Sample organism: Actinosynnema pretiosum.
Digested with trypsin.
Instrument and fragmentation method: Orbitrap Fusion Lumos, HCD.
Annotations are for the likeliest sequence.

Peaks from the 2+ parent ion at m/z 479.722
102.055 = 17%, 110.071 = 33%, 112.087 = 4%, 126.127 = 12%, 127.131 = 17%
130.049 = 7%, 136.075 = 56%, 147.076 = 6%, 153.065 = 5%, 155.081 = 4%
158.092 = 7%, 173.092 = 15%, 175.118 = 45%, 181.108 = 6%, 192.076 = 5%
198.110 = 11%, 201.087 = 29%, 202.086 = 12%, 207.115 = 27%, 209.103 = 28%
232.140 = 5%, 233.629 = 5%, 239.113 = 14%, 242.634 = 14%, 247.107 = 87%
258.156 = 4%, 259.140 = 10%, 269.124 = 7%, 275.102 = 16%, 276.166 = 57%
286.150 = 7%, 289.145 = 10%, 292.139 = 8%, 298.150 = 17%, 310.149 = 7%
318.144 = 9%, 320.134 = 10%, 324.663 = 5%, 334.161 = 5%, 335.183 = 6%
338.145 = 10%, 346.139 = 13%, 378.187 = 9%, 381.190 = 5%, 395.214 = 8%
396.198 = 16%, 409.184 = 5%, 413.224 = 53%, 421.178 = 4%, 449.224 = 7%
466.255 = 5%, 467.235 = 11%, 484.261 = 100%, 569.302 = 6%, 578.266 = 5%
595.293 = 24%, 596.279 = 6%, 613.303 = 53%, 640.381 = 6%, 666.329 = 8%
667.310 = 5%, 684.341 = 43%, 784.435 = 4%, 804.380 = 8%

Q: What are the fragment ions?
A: y1 +R (175.118); y2 +T (276.166); y3 +H (413.224); y4 +A (484.261); y4 2+ (242.634); y5 +E (613.303); y6 +A (684.341); b2 +(pyro)-QY (275.102); b3 +A (346.139); y1-NH3 (158.092); y2-H2O (258.156); y2-NH3 (259.140); y3-H2O (395.214); y3-NH3 (396.198); y4-H2O (466.255); y4-NH3 (467.235); y4-H2O 2+ (233.629); y5-H2O (595.293); y5-NH3 (596.279); y5-H2O 2+ (298.150); y6-H2O (666.329); y6-NH3 (667.310); y6-NH3 2+ (334.161); a2 (247.107); a3 (318.144); internal-AE-CO (173.092); internal-AH-CO (181.108); internal-AE (201.087); internal-AH (209.103); internal-HT (239.113); internal-AHT-H2O (292.139); internal-AHT (310.149); internal-EAH-H2O (320.134); internal-EAH (338.145); internal-AEAH (409.184); immonium E (102.055); immonium H (110.071); immonium R-NH3 (112.087); immonium Y (136.075)

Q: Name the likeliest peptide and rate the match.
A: (pyro)-QYAEAHTR
ID confidence: 99%

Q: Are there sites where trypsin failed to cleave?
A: None.

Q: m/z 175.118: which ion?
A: m/z: 175.118 | Ion: y1 | Description: the last residue (R), charge 1+